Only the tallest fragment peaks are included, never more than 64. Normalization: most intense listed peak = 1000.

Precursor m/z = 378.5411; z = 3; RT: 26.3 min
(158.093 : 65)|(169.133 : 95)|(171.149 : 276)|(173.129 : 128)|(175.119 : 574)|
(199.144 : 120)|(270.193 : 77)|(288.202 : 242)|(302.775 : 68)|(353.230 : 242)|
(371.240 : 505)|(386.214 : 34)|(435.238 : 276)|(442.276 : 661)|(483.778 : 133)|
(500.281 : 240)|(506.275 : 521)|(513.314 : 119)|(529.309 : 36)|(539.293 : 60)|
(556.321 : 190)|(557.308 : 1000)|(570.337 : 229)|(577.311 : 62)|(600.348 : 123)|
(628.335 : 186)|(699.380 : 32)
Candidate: RITEGAAM[Oxidation]IR
Chance of being right: 99%
Not ruled out: none
Mods: oxidation on M8 | Formula: C46H84N16O15S | Precursor error: -0.7 ppm | Share of listed intensity explained: 83% | Bonds covered: 8 of 9 | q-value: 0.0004
Labelled peaks:
ion	m/z
y1-NH3	158.093
y1	175.119
b2	270.193
y2	288.202
b3-H2O	353.230
b3	371.240
y3	435.238
y4-CH4SO	442.276
b4	500.281
y4	506.275
y5-CH4SO	513.314
a5	529.309
b5-H2O	539.293
b5	557.308
y6-CH4SO	570.337
y5	577.311
a6	600.348
b6	628.335
b7	699.380

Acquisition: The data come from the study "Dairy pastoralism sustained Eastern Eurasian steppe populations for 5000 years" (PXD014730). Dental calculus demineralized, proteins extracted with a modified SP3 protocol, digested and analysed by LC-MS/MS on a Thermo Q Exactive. Sample details: organism: Homo sapiens (ancient); material: dental calculus; extract: demineralized, SP3 protein extraction. Digestion was done with trypsin. Mass spectrometer used: Q Exactive.